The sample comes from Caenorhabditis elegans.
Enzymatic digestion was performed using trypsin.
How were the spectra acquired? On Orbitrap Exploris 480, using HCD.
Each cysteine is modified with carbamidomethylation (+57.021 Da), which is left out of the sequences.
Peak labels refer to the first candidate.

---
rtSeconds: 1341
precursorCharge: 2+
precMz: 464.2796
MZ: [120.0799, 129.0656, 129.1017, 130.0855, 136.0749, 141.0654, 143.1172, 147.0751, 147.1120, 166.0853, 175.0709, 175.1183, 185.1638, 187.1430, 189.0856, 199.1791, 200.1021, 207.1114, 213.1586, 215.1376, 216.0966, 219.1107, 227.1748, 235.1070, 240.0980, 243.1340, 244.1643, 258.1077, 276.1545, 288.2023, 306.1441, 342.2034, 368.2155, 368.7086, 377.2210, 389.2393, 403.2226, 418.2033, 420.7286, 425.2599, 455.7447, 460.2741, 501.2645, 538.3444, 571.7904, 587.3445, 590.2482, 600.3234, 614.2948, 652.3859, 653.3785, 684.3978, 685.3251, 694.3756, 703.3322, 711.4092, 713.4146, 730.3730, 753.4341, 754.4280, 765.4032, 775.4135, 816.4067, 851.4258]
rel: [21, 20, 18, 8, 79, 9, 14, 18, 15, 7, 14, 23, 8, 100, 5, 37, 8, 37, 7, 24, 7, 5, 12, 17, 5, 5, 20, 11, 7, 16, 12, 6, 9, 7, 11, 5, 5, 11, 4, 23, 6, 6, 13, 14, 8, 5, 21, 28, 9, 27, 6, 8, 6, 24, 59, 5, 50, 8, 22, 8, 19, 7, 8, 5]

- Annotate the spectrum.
  a2 (187.1430), y6 (713.4146), b2 (215.1376), y2 (244.1643), y1-H2O (129.1017), y1 (147.1120), y4 (501.2645), y1-NH3 (130.0855), int. IVE (342.2034)

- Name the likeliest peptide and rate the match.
  TIIVEQPK (good, 95%)

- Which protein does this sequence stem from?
  HECT-type E3 ubiquitin transferase (eel-1, U4PBY0), residues 206 to 213.

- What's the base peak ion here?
  Identity of m/z 187.1430: a2 - the first 2 residues (TI), charge 1+, minus CO.

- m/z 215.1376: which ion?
  The peak at m/z 215.1376 is the ion b2, which here means the first 2 residues (TI), charge 1+.